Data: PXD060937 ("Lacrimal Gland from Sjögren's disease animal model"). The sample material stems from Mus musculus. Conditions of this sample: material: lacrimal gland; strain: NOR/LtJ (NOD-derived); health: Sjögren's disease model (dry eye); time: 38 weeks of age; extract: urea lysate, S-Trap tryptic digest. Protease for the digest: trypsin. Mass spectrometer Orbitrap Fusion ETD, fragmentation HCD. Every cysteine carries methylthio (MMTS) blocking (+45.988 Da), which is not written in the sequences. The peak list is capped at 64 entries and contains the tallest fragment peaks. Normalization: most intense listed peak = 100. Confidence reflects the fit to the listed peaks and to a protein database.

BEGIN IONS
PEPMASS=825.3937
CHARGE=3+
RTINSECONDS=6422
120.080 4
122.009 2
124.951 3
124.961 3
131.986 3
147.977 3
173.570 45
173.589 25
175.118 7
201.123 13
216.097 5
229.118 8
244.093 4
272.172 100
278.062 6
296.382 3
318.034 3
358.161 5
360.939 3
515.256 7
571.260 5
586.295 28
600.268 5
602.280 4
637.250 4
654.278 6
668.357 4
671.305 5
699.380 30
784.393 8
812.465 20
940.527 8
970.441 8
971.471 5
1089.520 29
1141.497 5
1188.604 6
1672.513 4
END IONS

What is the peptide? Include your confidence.
DLENQALDATSQVCQILAQDPR (0.99)

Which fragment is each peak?
175.118: y1+
201.123: a2+
216.097: int. SQ
229.118: b2+
244.093: int. EN
272.172: y2+
278.062: int. CQ
358.161: b3+
515.256: y4+
586.295: y5+
600.268: b5+
654.278: b6-NH3+
671.305: b6+
699.380: y6+
784.393: b7+
812.465: y7+
940.527: y8+
970.441: b9+
1089.520: y9+
1141.497: b11-NH3+
1188.604: y10+

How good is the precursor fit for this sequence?
The theoretical m/z is 825.3932, which gives an error of +0.6 ppm.

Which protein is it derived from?
Uncharacterized protein (A0ABJ3HPG1), residues 78 to 99; number of other genes with the same peptide: 1.

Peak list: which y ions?
y1, y2, y4, y5, y6, y7, y8, y9 and y10.

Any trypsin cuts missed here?
There are none.